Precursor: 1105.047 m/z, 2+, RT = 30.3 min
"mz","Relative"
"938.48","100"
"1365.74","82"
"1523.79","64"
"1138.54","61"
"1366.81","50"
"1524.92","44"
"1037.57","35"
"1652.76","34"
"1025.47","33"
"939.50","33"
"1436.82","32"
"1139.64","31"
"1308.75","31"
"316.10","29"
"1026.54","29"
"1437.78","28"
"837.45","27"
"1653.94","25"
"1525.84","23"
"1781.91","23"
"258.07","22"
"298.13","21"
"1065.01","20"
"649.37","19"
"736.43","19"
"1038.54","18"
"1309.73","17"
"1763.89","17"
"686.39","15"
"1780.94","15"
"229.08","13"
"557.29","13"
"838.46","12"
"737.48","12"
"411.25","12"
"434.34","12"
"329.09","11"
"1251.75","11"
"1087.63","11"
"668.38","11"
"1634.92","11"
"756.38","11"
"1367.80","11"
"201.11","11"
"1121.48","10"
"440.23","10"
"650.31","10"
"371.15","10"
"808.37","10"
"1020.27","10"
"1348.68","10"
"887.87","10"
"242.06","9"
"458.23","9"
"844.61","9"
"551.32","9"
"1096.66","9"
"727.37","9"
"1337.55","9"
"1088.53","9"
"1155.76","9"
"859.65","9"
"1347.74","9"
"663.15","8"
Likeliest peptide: VESIQESAGGLTVTTSSQTGEK - 0.99
PTMs: none | Formula: C90H153N25O39 | Bonds covered: 16 of 21 | Precursor neutral mass: 2208.079 Da | Stretches of unproven order: V1-E2, S17-Q18, T19-K22
What each peak is: a2 at 201.11; b2 at 229.08; b3-H2O at 298.13; b3 at 316.10; b4-H2O at 411.25; y4 at 434.34; b5 at 557.29; y6 at 649.37; y6 isotope at 650.31; b6-H2O at 668.38; b6 at 686.39; y7 at 736.43; b7-NH3 at 756.38; y8 at 837.45; y8 isotope at 838.46; y9 at 938.48; y9 isotope at 939.50; y10 at 1037.57; y10 isotope at 1038.54; y11 at 1138.54; y11 isotope at 1139.64; y12 at 1251.75; y13 at 1308.75; y13 isotope at 1309.73; y14-H2O at 1347.74; y14-NH3 at 1348.68; y14 at 1365.74; y14 isotope at 1366.81; y15 at 1436.82; y15 isotope at 1437.78; y16 at 1523.79; y16 isotope at 1524.92; y17-H2O at 1634.92; y17 at 1652.76; y17 isotope at 1653.94; y18-NH3 at 1763.89; y18 at 1780.94

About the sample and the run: Conditions of this sample: organism: enrichment culture (Acetobacterium wieringae and Comamonas sp.); material: cells; medium: H2/bicarbonate minimal medium; treatment: isoprene; time: 10 days. Cleavage enzyme: trypsin. The measurements used Orbitrap Fusion Lumos as the mass spectrometer and HCD for fragmentation. Fragment masses are of low resolution, good to about 0.5 m/z.